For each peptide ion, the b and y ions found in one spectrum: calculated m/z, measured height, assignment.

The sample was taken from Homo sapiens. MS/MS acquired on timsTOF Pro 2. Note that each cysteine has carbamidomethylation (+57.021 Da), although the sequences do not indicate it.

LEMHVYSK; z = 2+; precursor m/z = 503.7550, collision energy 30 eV
234.14   6851 <y2>
397.21   3796 <y3>
496.28   5278 <y4>
511.23   10000 <b4>
610.30   2500 <b5>
633.34   7222 <y5>
764.38   4629 <y6>
773.37   926 <b6>
860.40   2407 <b7>
893.42   3147 <y7>

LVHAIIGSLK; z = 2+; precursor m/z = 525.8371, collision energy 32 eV
260.20   2710 <y2>
347.23   2194 <y3>
350.22   8193 <b3>
404.25   4194 <y4>
421.26   5547 <b4>
517.33   9224 <y5>
534.34   1807 <b5>
630.42   4065 <y6>
647.42   710 <b6>
701.46   10000 <y7>
704.45   1677 <b7>
791.48   1355 <b8>
838.51   7808 <y8>
937.58   1871 <y9>

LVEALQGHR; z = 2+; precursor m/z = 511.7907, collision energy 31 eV
312.18   3333 <y2>
342.20   8569 <b3>
369.20   4048 <y3>
413.24   4365 <b4>
497.26   5078 <y4>
610.34   10000 <y5>
681.38   9922 <y6>
810.42   8809 <y7>
909.49   793 <y8>

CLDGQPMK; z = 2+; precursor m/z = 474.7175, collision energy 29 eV
274.12   1813 <b2>
278.15   4126 <y2>
375.21   9937 <y3>
389.15   1625 <b3>
446.17   1562 <b4>
560.29   4438 <y5>
574.23   4250 <b5>
675.31   10000 <y6>
788.40   3125 <y7>
802.32   1562 <b7>

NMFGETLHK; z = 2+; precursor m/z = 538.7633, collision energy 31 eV
284.17   3628 <y2>
393.16   5786 <b3>
397.26   1030 <y3>
450.18   1127 <b4>
498.30   3186 <y4>
579.22   1666 <b5>
627.35   1372 <y5>
680.27   735 <b6>
684.37   5244 <y6>
831.44   10000 <y7>
962.48   539 <y8>

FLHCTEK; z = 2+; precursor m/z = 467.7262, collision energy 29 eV
276.16   1696 <y2>
377.20   1730 <y3>
398.22   2007 <b3>
537.23   4497 <y4>
558.25   2629 <b4>
659.30   1522 <b5>
674.29   10000 <y5>
787.38   3806 <y6>
788.34   2803 <b6>

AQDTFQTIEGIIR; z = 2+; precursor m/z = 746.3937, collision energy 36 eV
288.20   2413 <y2>
315.13   5518 <b3>
401.29   6895 <y3>
416.18   4138 <b4>
458.31   3333 <y4>
563.25   5400 <b5>
587.35   5864 <y5>
691.30   4253 <b6>
700.44   3679 <y6>
792.35   4253 <b7>
801.48   10000 <y7>
905.44   3103 <b8>
929.54   9424 <y8>
1076.61   2988 <y9>
1177.66   3333 <y10>
1292.68   1265 <y11>